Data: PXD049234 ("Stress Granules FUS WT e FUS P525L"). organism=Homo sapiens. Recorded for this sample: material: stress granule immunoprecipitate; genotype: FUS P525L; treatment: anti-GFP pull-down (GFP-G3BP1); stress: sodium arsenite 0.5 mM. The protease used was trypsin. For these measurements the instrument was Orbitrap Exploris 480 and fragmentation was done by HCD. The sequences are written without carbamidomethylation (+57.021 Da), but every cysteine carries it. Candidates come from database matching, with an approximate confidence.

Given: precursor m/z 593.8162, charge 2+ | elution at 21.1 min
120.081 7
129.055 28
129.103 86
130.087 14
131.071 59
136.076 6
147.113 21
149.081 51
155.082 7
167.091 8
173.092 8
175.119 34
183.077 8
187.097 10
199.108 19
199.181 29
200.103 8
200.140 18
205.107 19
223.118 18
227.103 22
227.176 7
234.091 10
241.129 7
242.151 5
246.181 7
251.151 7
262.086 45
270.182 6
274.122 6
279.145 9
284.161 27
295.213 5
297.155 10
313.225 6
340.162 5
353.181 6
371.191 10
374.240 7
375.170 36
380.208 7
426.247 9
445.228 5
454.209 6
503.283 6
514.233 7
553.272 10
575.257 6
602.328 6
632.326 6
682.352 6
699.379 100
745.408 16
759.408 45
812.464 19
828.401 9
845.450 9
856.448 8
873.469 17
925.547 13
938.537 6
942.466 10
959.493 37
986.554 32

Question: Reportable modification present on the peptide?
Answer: No modification to report.

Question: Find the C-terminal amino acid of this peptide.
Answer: The residue is lysine (K).

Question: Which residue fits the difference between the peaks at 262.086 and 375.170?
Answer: The gap equals 113.084 and corresponds to leucine or isoleucine (L/I), which has a residue mass of 113.084.

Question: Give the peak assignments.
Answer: 699.379 y6, 129.103 y1-H2O, 262.086 b2, 375.170 b3, 147.113 y1, 812.464 y7, 130.087 y1-NH3, 925.547 y8, 553.272 internal PNQNV, 234.091 a2, 246.181 y2, 454.209 internal PNQN, 682.352 y6-NH3, 602.328 y5, 340.162 internal PNQ

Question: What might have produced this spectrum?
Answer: TCLIPNQNVK
Confidence: near certain, 99%
Other candidates: none found

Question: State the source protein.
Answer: Chondroitin sulfate synthase 1 (CHSY1, Q86X52), residues 557 to 566.

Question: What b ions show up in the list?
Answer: b2 and b3.